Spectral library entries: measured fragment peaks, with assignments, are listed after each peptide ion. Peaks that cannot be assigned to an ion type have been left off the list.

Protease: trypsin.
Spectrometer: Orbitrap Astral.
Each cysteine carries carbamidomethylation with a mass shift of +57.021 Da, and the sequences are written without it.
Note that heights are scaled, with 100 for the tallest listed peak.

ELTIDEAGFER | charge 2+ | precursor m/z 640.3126
175.119=31 y1;
215.139=41 a2;
326.171=30 b3-H2O;
508.251=19 y4;
579.287=19 y5;
708.327=22 y6;
823.355=100 y7;
936.441=19 y8;
1037.487=45 y9
P(correct): 99%

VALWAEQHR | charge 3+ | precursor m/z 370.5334
143.118=52 a2;
159.091=63 immonium W;
171.112=26 b2;
175.119=18 y1;
312.177=8 y2;
320.661=12 y5 2+;
405.187=62 y6-NH3 2+;
413.700=71 y6 2+;
440.236=12 y3;
470.242=22 y7 2+;
505.761=28 y8 2+;
569.279=35 y4;
640.315=100 y5;
826.394=45 y6
P(correct): 99%

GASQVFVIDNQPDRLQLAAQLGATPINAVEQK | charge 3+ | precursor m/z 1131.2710
129.066=12 b2;
216.097=19 b3;
275.171=16 y2;
344.155=13 b4;
386.203=22 y3-H2O;
404.213=16 y3;
426.199=14 b5-NH3;
443.224=28 b5;
503.281=17 y4;
572.282=12 b6-H2O;
590.292=14 b6;
671.349=12 b7-H2O;
672.335=12 b7-NH3;
688.361=17 y6;
689.361=40 b7;
884.951=13 b16 2+;
898.498=97 y8;
999.545=33 y9;
1117.115=20 y21 2+;
1127.602=100 y11;
1238.168=19 y23 2+;
1240.684=25 y12;
1295.685=19 y24 2+;
1351.726=15 y13-NH3;
1352.222=27 y25 2+;
1439.788=16 y14;
1475.292=14 y27 2+
P(correct): 98%